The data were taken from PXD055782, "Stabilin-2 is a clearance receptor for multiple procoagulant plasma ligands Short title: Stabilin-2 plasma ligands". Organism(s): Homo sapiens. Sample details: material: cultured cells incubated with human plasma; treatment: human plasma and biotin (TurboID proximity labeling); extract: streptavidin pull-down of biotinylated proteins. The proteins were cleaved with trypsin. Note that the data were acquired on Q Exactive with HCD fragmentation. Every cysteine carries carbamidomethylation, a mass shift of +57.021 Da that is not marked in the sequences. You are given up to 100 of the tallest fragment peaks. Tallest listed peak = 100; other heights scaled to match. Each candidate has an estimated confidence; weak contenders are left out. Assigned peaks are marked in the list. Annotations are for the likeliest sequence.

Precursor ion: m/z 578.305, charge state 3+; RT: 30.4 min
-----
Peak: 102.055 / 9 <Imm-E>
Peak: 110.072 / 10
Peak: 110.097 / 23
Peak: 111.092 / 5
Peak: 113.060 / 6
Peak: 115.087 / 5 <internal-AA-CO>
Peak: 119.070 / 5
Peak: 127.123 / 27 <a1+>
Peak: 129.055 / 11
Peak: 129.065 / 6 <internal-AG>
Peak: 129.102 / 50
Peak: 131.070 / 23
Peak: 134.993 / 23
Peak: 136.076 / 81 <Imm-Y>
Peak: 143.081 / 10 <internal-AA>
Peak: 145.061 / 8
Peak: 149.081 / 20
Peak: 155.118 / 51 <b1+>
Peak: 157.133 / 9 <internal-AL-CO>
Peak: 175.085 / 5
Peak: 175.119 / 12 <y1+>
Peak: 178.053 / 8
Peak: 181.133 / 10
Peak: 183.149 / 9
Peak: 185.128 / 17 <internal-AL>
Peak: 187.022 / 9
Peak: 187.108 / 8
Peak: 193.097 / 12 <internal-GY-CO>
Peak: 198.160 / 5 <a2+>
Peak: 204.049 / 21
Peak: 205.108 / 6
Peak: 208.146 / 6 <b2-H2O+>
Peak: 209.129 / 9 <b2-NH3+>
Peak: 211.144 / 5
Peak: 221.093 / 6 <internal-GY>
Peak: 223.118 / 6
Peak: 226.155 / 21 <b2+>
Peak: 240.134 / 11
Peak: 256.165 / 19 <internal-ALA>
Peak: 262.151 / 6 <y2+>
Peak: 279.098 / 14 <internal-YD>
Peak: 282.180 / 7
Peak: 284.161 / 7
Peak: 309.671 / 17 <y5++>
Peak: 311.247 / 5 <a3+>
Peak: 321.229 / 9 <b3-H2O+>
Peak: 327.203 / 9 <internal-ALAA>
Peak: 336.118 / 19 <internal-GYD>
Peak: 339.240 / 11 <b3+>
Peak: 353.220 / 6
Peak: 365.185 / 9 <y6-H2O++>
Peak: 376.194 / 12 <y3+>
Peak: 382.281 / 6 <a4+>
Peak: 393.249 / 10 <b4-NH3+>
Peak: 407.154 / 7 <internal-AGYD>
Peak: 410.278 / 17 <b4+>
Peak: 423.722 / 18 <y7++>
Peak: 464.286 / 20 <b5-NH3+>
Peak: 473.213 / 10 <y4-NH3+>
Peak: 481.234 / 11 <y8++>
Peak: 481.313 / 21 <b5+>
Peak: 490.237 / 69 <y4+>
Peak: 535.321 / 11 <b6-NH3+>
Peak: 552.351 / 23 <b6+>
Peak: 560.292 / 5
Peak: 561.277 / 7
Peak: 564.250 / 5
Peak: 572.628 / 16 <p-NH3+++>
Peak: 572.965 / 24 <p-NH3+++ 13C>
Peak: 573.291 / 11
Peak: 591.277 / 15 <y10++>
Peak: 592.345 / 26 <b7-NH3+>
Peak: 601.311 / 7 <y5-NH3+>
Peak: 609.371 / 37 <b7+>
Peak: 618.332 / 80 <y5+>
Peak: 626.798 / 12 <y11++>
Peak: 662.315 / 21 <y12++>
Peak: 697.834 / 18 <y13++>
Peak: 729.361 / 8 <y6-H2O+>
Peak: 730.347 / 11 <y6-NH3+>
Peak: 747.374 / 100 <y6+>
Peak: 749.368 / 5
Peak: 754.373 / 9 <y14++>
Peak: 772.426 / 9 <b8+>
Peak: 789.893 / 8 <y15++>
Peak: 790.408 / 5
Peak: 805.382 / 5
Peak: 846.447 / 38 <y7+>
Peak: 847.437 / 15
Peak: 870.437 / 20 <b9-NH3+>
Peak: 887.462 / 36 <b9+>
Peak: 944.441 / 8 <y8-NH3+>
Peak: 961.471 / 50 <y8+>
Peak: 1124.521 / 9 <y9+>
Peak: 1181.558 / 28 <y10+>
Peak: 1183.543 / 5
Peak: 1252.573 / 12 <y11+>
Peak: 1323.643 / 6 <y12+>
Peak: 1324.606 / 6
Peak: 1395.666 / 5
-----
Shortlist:
1. [Delta:H(2)C(2)]-KALAAAGYDVEKNNSR (0.90)
Modifications: an acetaldehyde adduct on the N-terminus
Intensity explained: 77%
Bond coverage: 15 of 15
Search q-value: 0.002
Residues the ladder does not order: none